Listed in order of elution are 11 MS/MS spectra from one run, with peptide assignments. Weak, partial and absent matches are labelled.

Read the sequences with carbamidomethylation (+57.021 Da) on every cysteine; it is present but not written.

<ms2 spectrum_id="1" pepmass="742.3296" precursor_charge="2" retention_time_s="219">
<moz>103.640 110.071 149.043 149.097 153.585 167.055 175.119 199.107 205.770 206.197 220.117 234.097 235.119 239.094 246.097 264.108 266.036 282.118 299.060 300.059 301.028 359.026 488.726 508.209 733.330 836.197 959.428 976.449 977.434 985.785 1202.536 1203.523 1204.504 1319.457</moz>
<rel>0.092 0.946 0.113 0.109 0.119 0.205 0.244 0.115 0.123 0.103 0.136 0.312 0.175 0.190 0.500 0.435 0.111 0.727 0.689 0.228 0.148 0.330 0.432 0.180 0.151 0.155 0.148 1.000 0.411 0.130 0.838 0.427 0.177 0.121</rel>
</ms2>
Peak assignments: 110.07 Imm-H; 175.12 y1; 235.12 internal HP; 264.11 b3-H2O; 282.12 b3; 488.73 y9++; 508.21 b5; 733.33 parent-H2O++; 959.43 y9-NH3; 976.45 y9; 1202.54 y11
Leading candidate: GSHPEPGGGQMHHR
Match confidence: tentative

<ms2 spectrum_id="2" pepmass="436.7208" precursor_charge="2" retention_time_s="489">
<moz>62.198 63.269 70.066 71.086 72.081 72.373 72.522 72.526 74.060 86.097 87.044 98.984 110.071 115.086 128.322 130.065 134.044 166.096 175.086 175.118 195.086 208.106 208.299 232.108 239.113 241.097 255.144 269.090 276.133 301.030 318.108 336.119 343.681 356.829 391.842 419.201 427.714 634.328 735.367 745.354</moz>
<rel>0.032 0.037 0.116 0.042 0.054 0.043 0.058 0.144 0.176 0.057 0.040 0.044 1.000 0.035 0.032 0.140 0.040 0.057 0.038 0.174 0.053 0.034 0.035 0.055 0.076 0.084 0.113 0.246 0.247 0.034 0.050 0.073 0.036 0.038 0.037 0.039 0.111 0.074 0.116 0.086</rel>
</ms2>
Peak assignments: 70.07 Imm-P; 74.06 Imm-T; 110.07 Imm-H; 175.12 y1; 239.11 b2; 255.14 y2-NH3; 427.71 parent-H2O++; 634.33 y6; 735.37 y7
Leading candidate: HTGTGFPR
Match confidence: fairly confident
Cleavages seen: 3 of 7; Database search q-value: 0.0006; Protein: Squalene--hopene cyclase (shc, A0A0K2G895)

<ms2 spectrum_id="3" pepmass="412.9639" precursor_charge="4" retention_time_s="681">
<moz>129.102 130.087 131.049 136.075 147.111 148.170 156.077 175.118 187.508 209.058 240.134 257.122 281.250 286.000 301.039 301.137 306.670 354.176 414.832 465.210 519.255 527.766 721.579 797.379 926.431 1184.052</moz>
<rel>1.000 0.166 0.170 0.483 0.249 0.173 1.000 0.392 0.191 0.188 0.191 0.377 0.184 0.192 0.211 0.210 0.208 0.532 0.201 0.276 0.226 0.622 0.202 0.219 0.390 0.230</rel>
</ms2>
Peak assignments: 156.08 y1; 240.13 b2-H2O; 257.12 y2; 354.18 y3; 465.21 y4-NH3; 519.26 b9-NH3++; 527.77 b9++
Leading candidate: KETARPQQDLQPTH
Match confidence: fairly confident
Cleavages seen: 4 of 13; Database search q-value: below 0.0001; Protein: Threonine--tRNA ligase (thrS, A0A0K2G831)

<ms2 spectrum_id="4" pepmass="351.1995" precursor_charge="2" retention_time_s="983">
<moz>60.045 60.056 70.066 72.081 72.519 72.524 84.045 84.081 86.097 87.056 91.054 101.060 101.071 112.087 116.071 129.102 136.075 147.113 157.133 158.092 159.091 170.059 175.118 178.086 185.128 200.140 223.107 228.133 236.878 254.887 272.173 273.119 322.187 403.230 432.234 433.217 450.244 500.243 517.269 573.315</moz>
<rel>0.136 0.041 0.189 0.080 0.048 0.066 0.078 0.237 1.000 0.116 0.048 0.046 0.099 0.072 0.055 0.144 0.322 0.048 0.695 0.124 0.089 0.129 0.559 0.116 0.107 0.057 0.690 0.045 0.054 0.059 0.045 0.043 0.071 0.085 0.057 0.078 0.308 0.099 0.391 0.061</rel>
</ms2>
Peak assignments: 86.10 Imm-L/I; 112.09 Imm-R-NH3; 157.13 a2; 158.09 y1-NH3; 175.12 y1; 185.13 b2; 403.23 y3; 500.24 y5-NH3; 517.27 y5
Leading candidate: LAGGDLR
Match confidence: leaning

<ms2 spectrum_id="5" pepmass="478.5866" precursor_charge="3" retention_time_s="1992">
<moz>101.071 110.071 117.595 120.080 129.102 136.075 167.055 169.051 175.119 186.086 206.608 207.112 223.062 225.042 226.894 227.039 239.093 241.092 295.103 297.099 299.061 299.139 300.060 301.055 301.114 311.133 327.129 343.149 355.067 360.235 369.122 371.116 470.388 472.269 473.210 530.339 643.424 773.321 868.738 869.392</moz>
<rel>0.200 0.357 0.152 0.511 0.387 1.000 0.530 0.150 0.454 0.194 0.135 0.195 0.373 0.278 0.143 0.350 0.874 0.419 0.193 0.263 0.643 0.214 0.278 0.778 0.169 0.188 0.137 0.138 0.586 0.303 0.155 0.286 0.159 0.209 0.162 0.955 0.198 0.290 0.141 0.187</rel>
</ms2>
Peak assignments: 101.07 a1; 136.08 Imm-Y; 175.12 y1; 186.09 b2; 301.11 internal GGAD; 311.13 b4-NH3; 360.24 y3; 472.27 y10++; 473.21 b5-H2O; 530.34 y5; 643.42 y6; 773.32 b9-H2O
Leading candidate: QGAAYGGADIGLGKR
Match confidence: fairly confident
Cleavages seen: 6 of 14; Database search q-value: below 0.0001; Protein: Arginine--tRNA ligase (argS, A0A0K2GGE3)

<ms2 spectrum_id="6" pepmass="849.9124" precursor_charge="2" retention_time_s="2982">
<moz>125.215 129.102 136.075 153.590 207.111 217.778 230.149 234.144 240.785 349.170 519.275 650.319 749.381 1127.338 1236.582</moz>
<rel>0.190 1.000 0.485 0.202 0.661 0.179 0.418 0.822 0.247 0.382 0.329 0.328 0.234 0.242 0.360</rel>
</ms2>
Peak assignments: 129.10 y1-H2O; 136.08 Imm-Y; 207.11 a2; 230.15 internal TK; 234.14 y2; 349.17 y3; 519.28 y5; 650.32 y6; 749.38 y7
Leading candidate: AYTKDELEVMAVDSK
Match confidence: fairly confident
Cleavages seen: 5 of 14; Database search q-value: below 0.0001; Protein: ATP-citrate lyase, beta subunit (aclB, A0A0K2G827)

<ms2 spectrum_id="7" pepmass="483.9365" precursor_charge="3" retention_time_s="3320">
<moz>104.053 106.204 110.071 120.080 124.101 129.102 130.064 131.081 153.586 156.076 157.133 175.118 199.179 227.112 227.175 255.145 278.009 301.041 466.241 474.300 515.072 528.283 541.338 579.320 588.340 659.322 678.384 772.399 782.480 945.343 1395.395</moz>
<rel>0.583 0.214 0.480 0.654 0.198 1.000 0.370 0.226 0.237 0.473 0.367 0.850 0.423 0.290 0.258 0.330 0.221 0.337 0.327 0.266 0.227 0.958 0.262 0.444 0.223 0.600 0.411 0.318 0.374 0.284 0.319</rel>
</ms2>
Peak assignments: 104.05 Imm-M; 110.07 Imm-H; 131.08 a2; 175.12 y1; 199.18 internal IL-CO; 227.18 internal IL; 255.15 y2-NH3; 466.24 b5; 528.28 y5; 579.32 b6; 659.32 y6; 678.38 b7; 772.40 y7
Leading candidate: SAHGILVLMGQAPR
Match confidence: fairly confident
Cleavages seen: 6 of 13; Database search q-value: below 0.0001; Protein: PilZ domain-containing protein (NITMOv2_4104, A0A0K2GHT0)

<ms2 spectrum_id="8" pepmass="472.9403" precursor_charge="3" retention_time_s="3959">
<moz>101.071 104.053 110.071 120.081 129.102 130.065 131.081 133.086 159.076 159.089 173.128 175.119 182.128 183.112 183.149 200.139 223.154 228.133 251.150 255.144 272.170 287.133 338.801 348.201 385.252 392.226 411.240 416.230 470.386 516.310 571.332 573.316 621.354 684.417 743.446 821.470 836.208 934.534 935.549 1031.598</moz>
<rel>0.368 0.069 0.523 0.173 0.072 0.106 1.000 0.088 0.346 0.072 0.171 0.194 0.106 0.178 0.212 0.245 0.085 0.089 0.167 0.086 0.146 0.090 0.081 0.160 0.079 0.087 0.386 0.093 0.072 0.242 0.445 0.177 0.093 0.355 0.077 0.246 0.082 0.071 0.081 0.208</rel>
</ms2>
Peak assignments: 101.07 Imm-Q; 110.07 Imm-H; 131.08 a2; 159.08 b2; 159.09 Imm-W; 175.12 y1; 200.14 internal QV-CO; 223.15 internal LH-CO; 228.13 internal QV; 251.15 internal LH; 255.14 y2-NH3; 272.17 y2; 287.13 b3; 348.20 internal PLH; 385.25 y3; 411.24 y6++; 516.31 y8++; 571.33 y4; 573.32 b10++; 621.35 y10-NH3++; 684.42 y5; 821.47 y6; 1031.60 y8
Leading candidate: SAQVPLHLWLPR
Match confidence: confident
Cleavages seen: 9 of 11; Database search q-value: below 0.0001; Protein: Putative NADH-quinone oxidoreductase, subunit L (NITMOv2_4854, A0A0K2GKR9)

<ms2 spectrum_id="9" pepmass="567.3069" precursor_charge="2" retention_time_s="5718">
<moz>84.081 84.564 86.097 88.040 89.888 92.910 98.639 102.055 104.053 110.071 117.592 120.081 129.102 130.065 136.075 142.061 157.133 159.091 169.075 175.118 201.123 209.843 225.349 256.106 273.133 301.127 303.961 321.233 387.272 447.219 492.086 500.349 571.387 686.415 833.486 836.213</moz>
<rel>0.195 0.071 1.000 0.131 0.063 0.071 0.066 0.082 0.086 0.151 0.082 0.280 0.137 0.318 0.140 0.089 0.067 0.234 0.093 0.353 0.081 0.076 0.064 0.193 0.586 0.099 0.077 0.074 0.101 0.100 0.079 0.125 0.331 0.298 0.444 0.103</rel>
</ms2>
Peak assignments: 86.10 Imm-L/I; 88.04 Imm-D; 120.08 Imm-F; 159.09 Imm-W; 175.12 y1; 273.13 a2; 301.13 b2; 387.27 y3; 447.22 internal FDAL; 500.35 y4; 571.39 y5; 686.42 y6; 833.49 y7
Leading candidate: NWFDALLVR
Match confidence: confident
Cleavages seen: 6 of 8; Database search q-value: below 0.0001; Protein: Putative SAM-dependent methyltransferase (NITMOv2_3497, A0A0K2GGA7)

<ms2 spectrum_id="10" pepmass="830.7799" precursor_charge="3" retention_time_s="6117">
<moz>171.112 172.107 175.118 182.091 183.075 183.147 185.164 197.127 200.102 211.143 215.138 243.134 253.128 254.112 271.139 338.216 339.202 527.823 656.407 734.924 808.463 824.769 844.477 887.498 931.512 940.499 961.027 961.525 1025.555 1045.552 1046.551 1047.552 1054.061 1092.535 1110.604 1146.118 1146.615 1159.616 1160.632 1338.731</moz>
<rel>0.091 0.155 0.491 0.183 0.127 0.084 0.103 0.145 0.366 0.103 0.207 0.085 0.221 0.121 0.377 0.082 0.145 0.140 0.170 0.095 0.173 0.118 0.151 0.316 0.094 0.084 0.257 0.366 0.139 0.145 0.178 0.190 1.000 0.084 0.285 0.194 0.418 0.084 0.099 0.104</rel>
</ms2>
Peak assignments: 171.11 internal IG; 172.11 a2; 175.12 y1; 182.09 b2-H2O; 183.08 b2-NH3; 183.15 internal PL-CO; 200.10 b2; 211.14 internal PL; 215.14 internal EI-CO; 243.13 internal EI; 253.13 b3-H2O; 254.11 b3-NH3; 271.14 b3; 527.82 y9++; 656.41 y6; 734.92 y13++; 808.46 y14++; 824.77 parent-H2O+++; 887.50 y16++; 961.03 y17++; 961.53 y17++ iso1; 1025.56 y18++; 1045.55 y19-NH3++; 1054.06 y19++; 1110.60 y20++; 1146.12 y21++; 1146.62 y21++ iso1; 1338.73 y12-NH3
Leading candidate: QAAIGEFSAFLATEIREPLASIR
Match confidence: confident
Cleavages seen: 11 of 22; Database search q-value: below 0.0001; Protein: histidine kinase (NITMOv2_0569, A0A0K2G7U8)

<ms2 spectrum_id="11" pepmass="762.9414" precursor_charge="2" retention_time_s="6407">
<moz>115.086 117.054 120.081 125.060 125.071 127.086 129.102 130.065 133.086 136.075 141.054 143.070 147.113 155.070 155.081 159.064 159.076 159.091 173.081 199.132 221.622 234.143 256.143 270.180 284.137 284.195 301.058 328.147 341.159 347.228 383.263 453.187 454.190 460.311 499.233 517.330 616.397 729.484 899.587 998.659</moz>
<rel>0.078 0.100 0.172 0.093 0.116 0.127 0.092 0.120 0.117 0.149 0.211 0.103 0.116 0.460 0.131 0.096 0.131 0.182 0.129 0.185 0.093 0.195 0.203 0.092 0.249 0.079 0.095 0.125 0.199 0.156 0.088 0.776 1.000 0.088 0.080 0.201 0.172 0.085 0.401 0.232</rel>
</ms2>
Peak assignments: 129.10 y1-H2O; 147.11 y1; 159.08 a2; 159.09 Imm-W; 234.14 y2; 270.18 internal VGL; 284.20 internal GLL; 341.16 internal GPW; 347.23 y3; 383.26 internal VGLL; 460.31 y4; 517.33 y5; 616.40 y6; 729.48 y7; 899.59 y9; 998.66 y10
Leading candidate: DAGPWVGLLVGLLSK
Match confidence: confident
Cleavages seen: 9 of 14; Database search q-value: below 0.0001; Protein: Uncharacterized protein (NITMOv2_3176, A0A0K2GF38)

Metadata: Biological source: Nitrospira moscoviensis. Recorded for this sample: run type: fraction series; strain: M-1; genome: NZ_CP011801.1; material: cells; medium: NOB mineral salts medium with nitrite; setting: membrane bioreactor, steady state; extract: soluble protein fraction, high pH reversed-phase fractionated; fraction: high pH fraction 8. The peptides result from digestion with trypsin. Recorded on Q Exactive.